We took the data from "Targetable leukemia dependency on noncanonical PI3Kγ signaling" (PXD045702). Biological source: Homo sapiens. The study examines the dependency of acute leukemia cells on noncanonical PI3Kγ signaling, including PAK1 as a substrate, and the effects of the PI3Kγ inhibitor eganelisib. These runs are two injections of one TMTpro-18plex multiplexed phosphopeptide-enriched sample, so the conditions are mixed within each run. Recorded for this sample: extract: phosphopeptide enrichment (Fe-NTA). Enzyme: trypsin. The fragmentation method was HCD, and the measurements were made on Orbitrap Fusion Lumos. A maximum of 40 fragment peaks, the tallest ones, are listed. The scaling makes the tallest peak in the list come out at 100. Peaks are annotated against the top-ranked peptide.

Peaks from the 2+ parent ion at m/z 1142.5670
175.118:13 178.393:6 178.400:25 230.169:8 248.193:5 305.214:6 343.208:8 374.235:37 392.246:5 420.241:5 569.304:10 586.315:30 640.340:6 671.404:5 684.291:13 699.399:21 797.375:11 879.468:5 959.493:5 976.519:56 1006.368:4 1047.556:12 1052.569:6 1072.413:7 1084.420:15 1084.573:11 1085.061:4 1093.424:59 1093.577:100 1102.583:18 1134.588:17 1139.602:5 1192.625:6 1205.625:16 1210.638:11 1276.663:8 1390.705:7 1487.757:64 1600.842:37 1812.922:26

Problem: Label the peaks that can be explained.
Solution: 175.12 y1+; 343.21 y3+; 569.30 y5+; 640.34 y6+; 879.47 y9+; 976.52 y10+; 1047.56 y11+; 1134.59 y12+; 1205.63 y13+; 1276.66 y14+; 1390.71 y15+; 1487.76 y16+; 1600.84 y17+; 1812.92 y19+; 684.29 b3+; 797.38 b4+; 959.49 y10-NH3+; 586.32 b3-H3PO4+; 699.40 b4-H3PO4+; 1052.57 b8-H3PO4+; 1139.60 b9-H3PO4+; 1210.64 b10-H3PO4+; 1093.58 parent-H3PO4++; 305.21 cleaved tag

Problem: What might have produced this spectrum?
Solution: (tmtpro)-S(ph)PDLPNAASAPPAAAPEAPR, probability 99%

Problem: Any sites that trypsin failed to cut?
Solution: No.